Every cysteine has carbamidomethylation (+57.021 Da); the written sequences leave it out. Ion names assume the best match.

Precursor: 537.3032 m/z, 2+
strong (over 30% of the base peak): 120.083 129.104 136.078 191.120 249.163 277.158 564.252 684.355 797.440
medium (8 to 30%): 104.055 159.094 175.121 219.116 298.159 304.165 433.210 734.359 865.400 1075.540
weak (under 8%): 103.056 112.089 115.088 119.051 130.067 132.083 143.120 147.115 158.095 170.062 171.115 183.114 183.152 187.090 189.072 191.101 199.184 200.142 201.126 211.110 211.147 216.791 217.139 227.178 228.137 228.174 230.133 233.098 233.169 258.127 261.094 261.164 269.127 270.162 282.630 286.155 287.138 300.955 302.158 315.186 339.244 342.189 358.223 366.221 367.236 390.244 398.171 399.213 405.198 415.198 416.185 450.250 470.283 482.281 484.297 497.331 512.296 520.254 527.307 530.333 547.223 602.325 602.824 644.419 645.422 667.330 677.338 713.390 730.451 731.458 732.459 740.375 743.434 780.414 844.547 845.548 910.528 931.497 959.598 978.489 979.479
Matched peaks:
m/z 120.083: immonium F
m/z 249.163: a(2)
m/z 797.440: y(6)
m/z 136.078: immonium Y
m/z 684.355: y(5)
m/z 277.158: b(2)
m/z 175.121: y(1)
m/z 910.528: y(7)
m/z 233.169: internal LF-CO
m/z 450.250: y(3)
m/z 286.155: y(2)-NH3
m/z 390.244: b(3)
m/z 158.095: y(1)-NH3
m/z 199.184: internal LL-CO
m/z 667.330: y(5)-NH3
m/z 261.164: internal LF
m/z 227.178: internal LL
m/z 520.254: y(4)-NH3
m/z 780.414: y(6)-NH3
m/z 112.089: immonium R-NH3
Top hit: YLLFSFQR, 90%
Chemical formula: C53H76N12O12
Mass error: +19.8 ppm
Matched intensity: 47%
Backbone bonds with an ion: 5 of 7
Stretches of unproven order: F4-S5, F6-Q7
Probable second peptide in the scan: FAWKPLMGIMEER/3 at m/z 536.62, with b(2) 219.116, y(2) 304.165, b(3) 405.198, y(3) 433.210, y(4) 564.252, y(5) 677.338, y(6) 734.359, b(6) 743.434, y(7) 865.400, b(8) 931.497, y(8) 978.489, y(9) 1075.540

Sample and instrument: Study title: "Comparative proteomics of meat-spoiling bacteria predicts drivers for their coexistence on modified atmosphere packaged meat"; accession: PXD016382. Recorded for this sample: material: bacterial cells; medium: meat simulation medium; time: exponential growth phase. Digestion enzyme: trypsin. The mass spectrometer used was Q Exactive HF-X, with HCD as the fragmentation method.